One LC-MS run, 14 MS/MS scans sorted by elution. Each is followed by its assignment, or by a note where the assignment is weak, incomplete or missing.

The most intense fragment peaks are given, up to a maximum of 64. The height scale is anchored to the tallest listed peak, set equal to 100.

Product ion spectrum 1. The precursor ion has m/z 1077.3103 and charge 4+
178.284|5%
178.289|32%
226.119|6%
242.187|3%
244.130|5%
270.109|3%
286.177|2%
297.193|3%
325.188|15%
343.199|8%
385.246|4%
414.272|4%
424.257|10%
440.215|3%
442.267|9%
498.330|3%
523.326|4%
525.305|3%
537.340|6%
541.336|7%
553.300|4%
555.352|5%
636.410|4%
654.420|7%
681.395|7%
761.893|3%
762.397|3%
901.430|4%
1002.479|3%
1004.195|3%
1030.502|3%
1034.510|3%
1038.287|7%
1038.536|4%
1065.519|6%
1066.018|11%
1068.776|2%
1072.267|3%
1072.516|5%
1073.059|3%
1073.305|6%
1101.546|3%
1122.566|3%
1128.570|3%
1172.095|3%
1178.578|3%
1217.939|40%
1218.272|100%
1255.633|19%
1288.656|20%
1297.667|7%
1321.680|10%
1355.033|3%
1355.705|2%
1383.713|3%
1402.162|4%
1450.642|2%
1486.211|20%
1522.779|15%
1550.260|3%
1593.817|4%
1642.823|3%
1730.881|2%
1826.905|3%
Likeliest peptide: GVSVVVLPGDVALKPAPEGATMHWYHAPQPVVTPEEEELR as its M+1 isotope (confidence 90%)
Share of listed intensity explained: 72% | Bonds covered: 16 of 39 | Source protein: Pyruvate dehydrogenase [ubiquinone] (poxB, P07003)
Labelled peaks: b3-H2O = 226.119, internal LK = 242.187, b3 = 244.130, internal PGD = 270.109, internal VSV = 286.177, internal KPA = 297.193, b4-H2O = 325.188, b4 = 343.199, internal VSVV = 385.246, a5 = 414.272, b5-H2O = 424.257, internal PGDVA = 440.215, b5 = 442.267, b6-H2O = 523.326, b6 = 541.336, internal PGDVAL = 553.300, b7-H2O = 636.410, b7 = 654.420, y13 2+ = 761.893, y13 2+ isotope = 762.397, y7 = 901.430, y8 = 1002.479, y9 = 1101.546, y33 3+ = 1217.939, y33 3+ isotope = 1218.272, y34 3+ = 1255.633, y35 3+ = 1288.656, y11 = 1297.667, y36 3+ = 1321.680, y38 3+ = 1383.713, y24 2+ = 1402.162, y26 2+ = 1486.211, y13 = 1522.779, y27 2+ = 1550.260, y14 = 1593.817, y15 = 1730.881

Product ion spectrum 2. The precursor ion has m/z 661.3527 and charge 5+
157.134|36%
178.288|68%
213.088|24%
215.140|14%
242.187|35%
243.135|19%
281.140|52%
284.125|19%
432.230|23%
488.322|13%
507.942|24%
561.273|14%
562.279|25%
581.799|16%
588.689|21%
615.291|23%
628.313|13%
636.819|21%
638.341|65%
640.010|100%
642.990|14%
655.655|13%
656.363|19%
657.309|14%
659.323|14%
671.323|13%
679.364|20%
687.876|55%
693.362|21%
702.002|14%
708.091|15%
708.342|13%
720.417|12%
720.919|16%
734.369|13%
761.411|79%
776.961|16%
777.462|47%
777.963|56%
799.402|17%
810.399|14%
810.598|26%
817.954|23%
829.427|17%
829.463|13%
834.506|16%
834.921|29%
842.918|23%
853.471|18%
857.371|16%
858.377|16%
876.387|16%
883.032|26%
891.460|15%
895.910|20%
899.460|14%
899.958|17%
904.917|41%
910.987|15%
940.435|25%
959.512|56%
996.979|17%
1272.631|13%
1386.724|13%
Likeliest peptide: unknown

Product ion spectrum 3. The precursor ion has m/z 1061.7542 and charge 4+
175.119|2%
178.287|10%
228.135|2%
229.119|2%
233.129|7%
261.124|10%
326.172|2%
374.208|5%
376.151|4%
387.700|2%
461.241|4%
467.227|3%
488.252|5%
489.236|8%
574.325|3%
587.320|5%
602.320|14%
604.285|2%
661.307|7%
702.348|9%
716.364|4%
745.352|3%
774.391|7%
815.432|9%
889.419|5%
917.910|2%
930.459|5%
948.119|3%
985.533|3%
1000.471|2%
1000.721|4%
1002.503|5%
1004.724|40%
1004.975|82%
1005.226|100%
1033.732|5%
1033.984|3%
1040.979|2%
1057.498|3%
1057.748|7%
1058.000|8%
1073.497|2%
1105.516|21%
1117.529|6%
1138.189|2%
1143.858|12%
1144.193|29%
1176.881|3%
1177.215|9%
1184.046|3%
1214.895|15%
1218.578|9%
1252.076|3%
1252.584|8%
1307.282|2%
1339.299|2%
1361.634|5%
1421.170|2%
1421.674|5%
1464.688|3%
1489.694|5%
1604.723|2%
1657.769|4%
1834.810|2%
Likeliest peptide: LDPYINVDPGTMSPIQHGEVFVTEDGAE[Methyl]TDLDLGHYER (confidence 90%)
Precursor mass error: +4.4 ppm | Share of listed intensity explained: 90% | Bonds covered: 24 of 37 | Source protein: CTP synthase (pyrG, P0A7E7)
Labelled peaks: y1 = 175.119, b2 = 229.119, b3 = 326.172, internal PYI = 374.208, internal DPY = 376.151, y6 2+ = 387.700, a4 = 461.241, y3 = 467.227, internal PYIN = 488.252, b4 = 489.236, a5 = 574.325, internal PYINV = 587.320, b5 = 602.320, y4 = 604.285, y5 = 661.307, internal PYINVD = 702.348, b6 = 716.364, y13 2+ = 745.352, y6 = 774.391, b7 = 815.432, y7 = 889.419, y16 2+ = 917.910, b8 = 930.459, y8 = 1002.503, y36 4+ = 1004.724, y36 4+ isotope = 1004.975, y36 4+ 2nd isotope = 1005.226, y18 2+ = 1040.979, prec-NH3 4+ = 1057.498, prec-NH3 4+ isotope = 1057.748, prec-NH3 4+ 2nd isotope = 1058.000, y30 3+ = 1105.516, y9 = 1117.529, y31 3+ = 1143.858, y31 3+ isotope = 1144.193, y32 3+ = 1176.881, y32 3+ isotope = 1177.215, y33 3+ = 1214.895, y10 = 1218.578, y22 2+ = 1252.076, y34 3+ = 1252.584, y36 3+ = 1339.299, y11 = 1361.634, y25 2+ = 1421.170, y25 2+ isotope = 1421.674, y26 2+ = 1464.688, y13 = 1489.694, y14 = 1604.723, y30 2+ = 1657.769, y16 = 1834.810

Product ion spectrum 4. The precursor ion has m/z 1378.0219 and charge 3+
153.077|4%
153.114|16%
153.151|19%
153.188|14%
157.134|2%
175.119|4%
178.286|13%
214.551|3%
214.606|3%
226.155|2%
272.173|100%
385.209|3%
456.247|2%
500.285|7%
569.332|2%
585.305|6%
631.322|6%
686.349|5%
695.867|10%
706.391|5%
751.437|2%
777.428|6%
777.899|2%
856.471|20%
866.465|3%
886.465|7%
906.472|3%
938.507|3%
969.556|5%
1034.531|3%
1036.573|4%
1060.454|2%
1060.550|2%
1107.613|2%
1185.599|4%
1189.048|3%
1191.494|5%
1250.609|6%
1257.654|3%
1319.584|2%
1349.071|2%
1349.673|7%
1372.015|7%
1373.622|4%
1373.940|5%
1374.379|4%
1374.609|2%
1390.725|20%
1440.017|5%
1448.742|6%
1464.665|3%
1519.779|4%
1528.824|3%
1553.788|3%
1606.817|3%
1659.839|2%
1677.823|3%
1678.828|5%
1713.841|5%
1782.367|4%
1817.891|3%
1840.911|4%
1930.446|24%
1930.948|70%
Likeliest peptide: AIAELAHAEQSEVVASAYGDQ[Deamidated]DLSFGPEYIIPKPFDPR (confidence 80%); or AIAELAHAEQSEVVASAYGDQDLSFGPEYIIPKPFDPR as its M+1 isotope (confidence 15%)
Source protein: NADP-dependent malic enzyme (maeB, P76558)
Labelled peaks for the leading candidate: a2 = 157.134, y1 = 175.119, internal PK = 226.155, y2 = 272.173, b4 = 385.209, b6 = 569.332, internal PKPFD = 585.305, y5 = 631.322, b7 = 706.391, b8 = 777.428, y7 = 856.471, b9 = 906.472, y16 2+ = 938.507, y8 = 969.556, b10 = 1034.531, y18 2+ = 1060.550, b12 = 1250.609, b13 = 1349.673, prec-H2O 3+ = 1372.015, b14 = 1448.742, b15 = 1519.779, y13 = 1528.824, b16 = 1606.817, b17-H2O = 1659.839, y31 2+ = 1713.841, y32 2+ = 1782.367, y33 2+ = 1817.891, b18 = 1840.911, b36 2+ = 1930.948

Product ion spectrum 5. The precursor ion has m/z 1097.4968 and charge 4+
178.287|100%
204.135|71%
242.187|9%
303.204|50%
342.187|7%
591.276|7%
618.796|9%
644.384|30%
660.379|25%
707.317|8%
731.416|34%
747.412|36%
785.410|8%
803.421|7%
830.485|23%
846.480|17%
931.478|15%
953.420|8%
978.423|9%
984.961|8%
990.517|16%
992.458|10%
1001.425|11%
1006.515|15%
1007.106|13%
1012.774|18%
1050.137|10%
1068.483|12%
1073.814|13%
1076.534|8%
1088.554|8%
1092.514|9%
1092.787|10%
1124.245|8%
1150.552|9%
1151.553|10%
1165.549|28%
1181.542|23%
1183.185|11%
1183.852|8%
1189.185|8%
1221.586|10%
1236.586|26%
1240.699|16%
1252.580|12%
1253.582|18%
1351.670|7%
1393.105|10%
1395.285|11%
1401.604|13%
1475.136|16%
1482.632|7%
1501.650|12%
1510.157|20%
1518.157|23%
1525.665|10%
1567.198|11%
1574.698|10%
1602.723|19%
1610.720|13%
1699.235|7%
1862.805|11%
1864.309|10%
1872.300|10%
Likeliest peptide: VSIDTSSLQYENDDLMRPDFNNDDYAFAC[Carbamidomethyl]C[Carbamidomethyl]VSPMIVGK (confidence 40%); or anything else (confidence 60%)
Labelled peaks: y2 = 204.135, y3 = 303.204, internal PMI = 342.187, y6 = 644.384, y7 = 731.416, b8-H2O = 785.410, b8 = 803.421, y8 = 830.485, b9 = 931.478, y9 = 990.517, b10-H2O = 1076.534, y10 = 1150.552, y10 isotope = 1151.553, y11 = 1221.586, b24 2+ = 1393.105, b26-NH3 2+ = 1501.650, b26 2+ = 1510.157, y26 2+ = 1525.665, b27-H2O 2+ = 1574.698, b29 2+ = 1699.235, b32 2+ = 1872.300

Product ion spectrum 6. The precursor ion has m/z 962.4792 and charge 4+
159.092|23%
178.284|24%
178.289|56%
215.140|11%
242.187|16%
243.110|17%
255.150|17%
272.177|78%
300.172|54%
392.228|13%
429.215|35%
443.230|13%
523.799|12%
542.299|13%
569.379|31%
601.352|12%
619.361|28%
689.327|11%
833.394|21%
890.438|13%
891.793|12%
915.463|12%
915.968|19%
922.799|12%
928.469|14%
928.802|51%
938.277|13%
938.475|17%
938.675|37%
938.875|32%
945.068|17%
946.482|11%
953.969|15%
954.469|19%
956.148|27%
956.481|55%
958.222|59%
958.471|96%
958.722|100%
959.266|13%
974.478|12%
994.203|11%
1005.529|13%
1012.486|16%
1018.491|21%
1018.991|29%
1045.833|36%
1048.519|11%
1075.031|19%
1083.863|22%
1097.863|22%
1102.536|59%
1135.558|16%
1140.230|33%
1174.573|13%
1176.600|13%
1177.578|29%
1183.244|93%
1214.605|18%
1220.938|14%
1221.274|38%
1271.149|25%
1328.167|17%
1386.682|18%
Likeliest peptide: WLELGLTDE[Methyl]EKQNQLEQLAEQYDELKHEFEK (confidence 15%); or WLELGLTDEE[Methyl]KQNQLEQLAEQYDELKHEFEK (confidence 15%); or WLELGLTD[Methyl]EEKQNQLEQLAEQYDELKHEFEK (confidence 5%); or anything else (confidence 65%)
Labelled peaks for the leading candidate: W immonium = 159.092, a2 = 272.177, b2 = 300.172, b3 = 429.215, b4 = 542.299, y5 = 689.327, y13 2+ = 833.394, y15 2+ = 953.969, y15 2+ isotope = 954.469, prec-NH3 4+ = 958.222, prec-NH3 4+ isotope = 958.471, prec-NH3 4+ 2nd isotope = 958.722, y16 2+ = 1018.491, y16 2+ isotope = 1018.991, y25 3+ = 1045.833, y17 2+ = 1075.031, y27 3+ = 1102.536, y28 3+ = 1140.230, y9 = 1174.573, y29 3+ = 1183.244, y30 3+ = 1220.938, y30 3+ isotope = 1221.274

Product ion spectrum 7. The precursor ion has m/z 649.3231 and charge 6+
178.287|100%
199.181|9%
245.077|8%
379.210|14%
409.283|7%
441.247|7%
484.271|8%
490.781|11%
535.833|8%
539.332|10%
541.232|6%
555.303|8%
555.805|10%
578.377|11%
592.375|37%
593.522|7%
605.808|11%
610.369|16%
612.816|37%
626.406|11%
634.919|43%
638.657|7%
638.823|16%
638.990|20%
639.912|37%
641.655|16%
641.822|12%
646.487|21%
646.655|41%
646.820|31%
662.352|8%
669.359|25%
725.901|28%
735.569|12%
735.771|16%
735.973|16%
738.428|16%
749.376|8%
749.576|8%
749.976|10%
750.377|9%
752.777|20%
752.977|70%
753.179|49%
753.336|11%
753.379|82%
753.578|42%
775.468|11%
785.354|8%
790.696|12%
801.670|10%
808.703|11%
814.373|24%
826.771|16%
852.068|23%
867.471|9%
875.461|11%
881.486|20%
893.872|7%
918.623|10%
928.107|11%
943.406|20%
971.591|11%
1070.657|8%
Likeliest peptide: MSM[Oxidation]GHEVVGHWFNEEVKENLALLDEVE[Methyl]QAAHALK (confidence 30%); or M[Oxidation]SMGHEVVGHWFNEEVKENLALLDEVE[Methyl]QAAHALK (confidence 10%); or anything else (confidence 60%)
Labelled peaks for the leading candidate: y8 2+ = 441.247, y13 3+ = 484.271, y9 2+ = 490.781, y5 = 539.332, b10 2+ = 541.232, y10 2+ = 555.303, y10 2+ isotope = 555.805, y6 = 610.369, y11 2+ = 612.816, prec-CH4SO 6+ = 638.657, prec-CH4SO 6+ isotope = 638.823, prec-CH4SO 6+ 2nd isotope = 638.990, prec-NH3 6+ = 646.487, prec-NH3 6+ isotope = 646.655, prec-NH3 6+ 2nd isotope = 646.820, y12 2+ = 669.359, y13 2+ = 725.901, y7 = 738.428, b20 3+ = 790.696, b21 3+ = 814.373, b22 3+ = 852.068, y23 3+ = 875.461, y8 = 881.486, b15 2+ = 893.872, b24 3+ = 928.107, b16 2+ = 943.406

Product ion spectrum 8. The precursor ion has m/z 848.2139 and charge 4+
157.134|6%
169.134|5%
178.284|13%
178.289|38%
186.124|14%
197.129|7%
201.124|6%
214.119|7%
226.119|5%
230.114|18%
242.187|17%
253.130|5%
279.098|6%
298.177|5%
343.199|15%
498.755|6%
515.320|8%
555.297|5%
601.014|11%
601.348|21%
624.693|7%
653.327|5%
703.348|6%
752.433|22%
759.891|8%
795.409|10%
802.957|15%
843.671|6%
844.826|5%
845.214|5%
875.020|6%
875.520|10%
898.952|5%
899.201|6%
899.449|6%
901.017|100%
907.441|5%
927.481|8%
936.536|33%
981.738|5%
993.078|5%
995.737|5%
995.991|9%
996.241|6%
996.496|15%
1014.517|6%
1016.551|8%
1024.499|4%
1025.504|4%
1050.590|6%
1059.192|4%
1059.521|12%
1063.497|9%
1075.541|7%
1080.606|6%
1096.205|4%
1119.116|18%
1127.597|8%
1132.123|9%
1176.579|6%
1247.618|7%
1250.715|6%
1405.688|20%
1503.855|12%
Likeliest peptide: TQLPSGSE[Methyl]LSLYDIAPVTPGVAVDLSHIPTAVK (confidence 40%); or anything else (confidence 60%)
Labelled peaks: internal PV-CO = 169.134, internal PV = 197.129, y4-NH3 2+ = 201.124, b2 = 230.114, internal YD = 279.098, internal LPS = 298.177, b3 = 343.199, y5 = 515.320, y18 3+ = 601.014, y18 3+ isotope = 601.348, y19 3+ = 624.693, b7-H2O = 653.327, y15 2+ = 752.433, y16 2+ = 802.957, y18 2+ = 901.017, b9 = 927.481, y19 2+ = 936.536, y20 2+ = 993.078, b10-H2O = 996.496, b10 = 1014.517, y30 3+ = 1016.551, y21 2+ = 1050.590, y10 = 1080.606, b11 = 1127.597, y22 2+ = 1132.123, y12 = 1250.715, b13 = 1405.688, y15 = 1503.855

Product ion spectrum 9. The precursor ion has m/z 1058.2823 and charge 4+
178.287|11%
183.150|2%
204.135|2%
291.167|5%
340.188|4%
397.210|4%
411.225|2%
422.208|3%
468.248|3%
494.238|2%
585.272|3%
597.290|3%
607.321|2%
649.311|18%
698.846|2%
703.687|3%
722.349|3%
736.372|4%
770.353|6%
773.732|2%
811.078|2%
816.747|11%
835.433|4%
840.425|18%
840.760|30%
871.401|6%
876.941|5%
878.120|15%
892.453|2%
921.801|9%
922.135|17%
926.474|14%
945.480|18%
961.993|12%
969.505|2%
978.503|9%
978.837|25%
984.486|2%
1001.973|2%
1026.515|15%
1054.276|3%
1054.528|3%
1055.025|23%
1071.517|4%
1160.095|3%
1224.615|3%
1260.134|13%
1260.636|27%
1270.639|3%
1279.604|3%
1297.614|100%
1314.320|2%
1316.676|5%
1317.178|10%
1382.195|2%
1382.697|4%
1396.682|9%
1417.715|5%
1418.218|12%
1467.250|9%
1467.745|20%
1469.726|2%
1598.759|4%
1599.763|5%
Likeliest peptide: unidentified

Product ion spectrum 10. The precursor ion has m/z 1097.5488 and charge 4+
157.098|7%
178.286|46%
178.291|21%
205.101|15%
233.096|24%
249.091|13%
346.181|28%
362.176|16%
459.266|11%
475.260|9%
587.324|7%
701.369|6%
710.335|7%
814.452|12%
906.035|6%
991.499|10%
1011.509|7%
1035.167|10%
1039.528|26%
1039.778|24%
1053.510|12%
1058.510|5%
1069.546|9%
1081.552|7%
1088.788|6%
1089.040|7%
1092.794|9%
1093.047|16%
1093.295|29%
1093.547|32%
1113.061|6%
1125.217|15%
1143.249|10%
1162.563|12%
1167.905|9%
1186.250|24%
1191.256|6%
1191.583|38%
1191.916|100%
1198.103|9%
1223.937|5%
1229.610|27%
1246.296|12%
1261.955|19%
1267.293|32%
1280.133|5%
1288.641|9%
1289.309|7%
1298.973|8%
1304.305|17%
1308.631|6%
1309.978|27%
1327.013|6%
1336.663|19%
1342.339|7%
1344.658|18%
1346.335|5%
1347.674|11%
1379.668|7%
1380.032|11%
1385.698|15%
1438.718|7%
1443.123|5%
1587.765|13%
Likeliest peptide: TMLLQNIAQSIAYNHPDC[Carbamidomethyl]VLMVLLIDERPEEVTEM[Oxidation]QR as its M+1 isotope (confidence 45%); or TMLLQNIAQSIAYN[Deamidated]HPDC[Carbamidomethyl]VLMVLLIDERPEEVTEM[Oxidation]QR (confidence 35%); or anything else (confidence 20%)
Labelled peaks for the leading candidate: a2 = 205.101, b2 = 233.096, b3 = 346.181, b4 = 459.266, b5 = 587.324, b6 = 701.369, y11 2+ = 710.335, b7 = 814.452, y26 3+ = 1058.510, prec-H2O 4+ = 1092.794, prec-NH3 4+ = 1093.047, prec-NH3 4+ isotope = 1093.295, prec-NH3 4+ 2nd isotope = 1093.547, y28 3+ = 1125.217, y29 3+ = 1167.905, y30 3+ = 1191.583, y30 3+ isotope = 1191.916, y20-H2O 2+ = 1229.610, y32 3+ = 1267.293, y33 3+ = 1309.978, y22 2+ = 1344.658, y34 3+ = 1347.674

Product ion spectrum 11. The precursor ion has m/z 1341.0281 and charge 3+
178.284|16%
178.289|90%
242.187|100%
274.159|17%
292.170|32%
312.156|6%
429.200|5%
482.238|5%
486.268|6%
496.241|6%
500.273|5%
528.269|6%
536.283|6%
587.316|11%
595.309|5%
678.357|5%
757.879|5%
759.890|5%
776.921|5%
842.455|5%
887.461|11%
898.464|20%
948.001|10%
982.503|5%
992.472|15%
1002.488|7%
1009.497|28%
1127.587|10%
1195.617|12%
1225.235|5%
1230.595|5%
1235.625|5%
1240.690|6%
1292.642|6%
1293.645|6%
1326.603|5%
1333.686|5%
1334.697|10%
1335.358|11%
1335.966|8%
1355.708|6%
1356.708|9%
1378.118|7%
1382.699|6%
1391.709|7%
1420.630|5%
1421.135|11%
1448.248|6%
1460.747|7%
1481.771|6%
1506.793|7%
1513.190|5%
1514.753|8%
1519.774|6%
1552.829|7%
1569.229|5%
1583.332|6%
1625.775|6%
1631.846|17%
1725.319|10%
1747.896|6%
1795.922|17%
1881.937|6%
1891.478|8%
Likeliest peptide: NKGVQAMLDAVIDYLPSPVDVPAINGILDDGKDTPAE[Methyl]R (confidence 35%); or anything else (confidence 65%)
Labelled peaks: internal PVD = 312.156, y4 = 486.268, internal PSPVD = 496.241, y5 = 587.316, internal PSPVDV = 595.309, b13 2+ = 678.357, y14 2+ = 757.879, b14 2+ = 759.890, b8 = 842.455, y8 = 887.461, y17 2+ = 898.464, y18 2+ = 948.001, y9 = 1002.488, b11 = 1127.587, y23 2+ = 1195.617, y11 = 1230.595, b12 = 1240.690, y25 2+ = 1333.686, prec-NH3 3+ = 1335.358, b13 = 1355.708, b13 isotope = 1356.708, y13-H2O = 1382.699, y14 = 1514.753, b15 = 1631.846, y33 2+ = 1747.896, y17 = 1795.922

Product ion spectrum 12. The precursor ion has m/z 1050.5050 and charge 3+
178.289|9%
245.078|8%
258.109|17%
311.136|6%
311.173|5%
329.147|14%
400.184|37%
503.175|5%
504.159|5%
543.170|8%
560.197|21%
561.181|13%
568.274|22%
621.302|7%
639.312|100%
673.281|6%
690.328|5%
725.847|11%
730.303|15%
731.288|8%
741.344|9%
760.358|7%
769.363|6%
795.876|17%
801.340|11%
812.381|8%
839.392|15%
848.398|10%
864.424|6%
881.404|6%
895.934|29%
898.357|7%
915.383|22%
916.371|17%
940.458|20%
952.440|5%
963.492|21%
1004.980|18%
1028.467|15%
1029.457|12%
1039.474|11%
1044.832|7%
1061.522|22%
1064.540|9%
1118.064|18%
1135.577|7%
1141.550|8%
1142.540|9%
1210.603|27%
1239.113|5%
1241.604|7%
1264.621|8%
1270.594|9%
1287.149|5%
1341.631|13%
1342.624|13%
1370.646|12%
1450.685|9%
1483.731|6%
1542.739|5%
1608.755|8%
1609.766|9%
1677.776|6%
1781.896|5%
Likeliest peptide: AAGEAPAAPQVTAEDASASLAELLNAGLGGS[Dehydrated]DNE (confidence 55%); or AAGEAPAAPQVTAEDASASLAELLNAGLGGSD[Dehydrated]NE (confidence 30%); or AAGEAPAAPQVTAEDASASLAELLNAGLGGSDNE[Dehydrated] (confidence 5%)
Source protein: DNA-directed RNA polymerase subunit beta' (rpoC, P0A8T8)
Labelled peaks for the leading candidate: y2-NH3 = 245.078, internal AGE = 258.109, b4-H2O = 311.136, internal APAA = 311.173, b4 = 329.147, b5 = 400.184, y5 = 503.175, y6-NH3 = 543.170, y6 = 560.197, b7 = 568.274, b8-H2O = 621.302, b8 = 639.312, y7 = 673.281, y8 = 730.303, y9 = 801.340, b10 = 864.424, y10-NH3 = 898.357, y10 = 915.383, b11 = 963.492, y11 = 1028.467, prec-NH3 3+ = 1044.832, b12 = 1064.540, b13 = 1135.577, y12 = 1141.550, b14 = 1264.621, y13 = 1270.594, y14 = 1341.631, y14 isotope = 1342.624, b16 = 1450.685, b18 = 1608.755, b18 isotope = 1609.766, b19-H2O = 1677.776

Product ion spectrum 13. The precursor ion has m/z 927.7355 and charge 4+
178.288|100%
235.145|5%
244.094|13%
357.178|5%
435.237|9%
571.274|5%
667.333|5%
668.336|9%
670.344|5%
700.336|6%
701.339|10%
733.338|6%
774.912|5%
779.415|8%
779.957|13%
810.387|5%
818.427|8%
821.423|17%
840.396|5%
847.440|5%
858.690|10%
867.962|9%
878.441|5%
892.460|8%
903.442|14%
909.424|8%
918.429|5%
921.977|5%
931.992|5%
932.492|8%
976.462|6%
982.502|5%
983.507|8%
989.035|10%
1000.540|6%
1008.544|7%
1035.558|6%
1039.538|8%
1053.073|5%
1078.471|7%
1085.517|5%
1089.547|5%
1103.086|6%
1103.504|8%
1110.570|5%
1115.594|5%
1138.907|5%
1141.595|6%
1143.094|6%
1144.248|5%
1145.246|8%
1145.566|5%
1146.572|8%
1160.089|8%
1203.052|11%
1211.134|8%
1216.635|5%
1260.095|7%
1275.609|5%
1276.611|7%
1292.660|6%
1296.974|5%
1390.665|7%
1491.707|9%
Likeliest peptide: DAVGEVVLNNLYSQTQLQVSFGINMVALHHGQPK as its M+1 isotope (confidence 40%); or ALMMSTNNILSPANGEPIIVPSQDVVLGLYYMTR (confidence 15%); or DAVGEVVLNNLYSQ[Deamidated]TQLQVSFGINMVALHHGQPK (confidence 10%); or DAVGEVVLNNLYSQTQLQ[Deamidated]VSFGINMVALHHGQPK (confidence 5%); or anything else (confidence 30%)
Labelled peaks for the leading candidate: b6 = 571.274, b7 = 670.344, y14 2+ = 774.912, y15 2+ = 818.427, y16 2+ = 867.962, y17 2+ = 931.992, y17 2+ isotope = 932.492, y20 2+ = 1103.086

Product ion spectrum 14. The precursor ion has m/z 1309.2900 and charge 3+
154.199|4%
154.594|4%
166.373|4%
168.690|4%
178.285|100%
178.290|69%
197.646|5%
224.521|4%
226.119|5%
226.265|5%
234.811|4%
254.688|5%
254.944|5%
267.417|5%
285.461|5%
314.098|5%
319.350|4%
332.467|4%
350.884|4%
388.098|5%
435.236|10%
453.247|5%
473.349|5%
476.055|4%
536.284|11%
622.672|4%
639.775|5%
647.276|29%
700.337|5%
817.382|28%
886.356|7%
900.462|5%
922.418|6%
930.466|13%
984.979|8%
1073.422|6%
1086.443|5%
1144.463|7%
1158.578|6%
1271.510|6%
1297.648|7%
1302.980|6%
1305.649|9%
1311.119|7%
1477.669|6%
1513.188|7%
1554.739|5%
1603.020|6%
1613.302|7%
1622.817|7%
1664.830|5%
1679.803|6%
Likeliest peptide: AQALAESIEEQDDDTNLIAFAM[Oxidation]NLFDIIGINQDDR as its M+1 isotope (confidence 55%); or anything else (confidence 45%)
Labelled peaks: y5 = 647.276, y7 = 817.382, y8 = 930.466, y17 2+ = 984.979, y10 = 1158.578, y11 = 1305.649, y14 = 1679.803

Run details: Sample: Escherichia coli. The study examines how the 30S ribosomal subunit is recruited to mRNAs by ribosomal protein bS1 and RNA polymerase, combining cryo-EM, single-molecule fluorescence and whole-cell cross-linking mass spectrometry. These runs are peptide size-exclusion fractions of one cross-linked E. coli sample enriched by RNA polymerase (RpoB) pull-down, each injected once or twice. The sample was digested using trypsin. The spectra come from Orbitrap Fusion Lumos, and fragmentation was by HCD.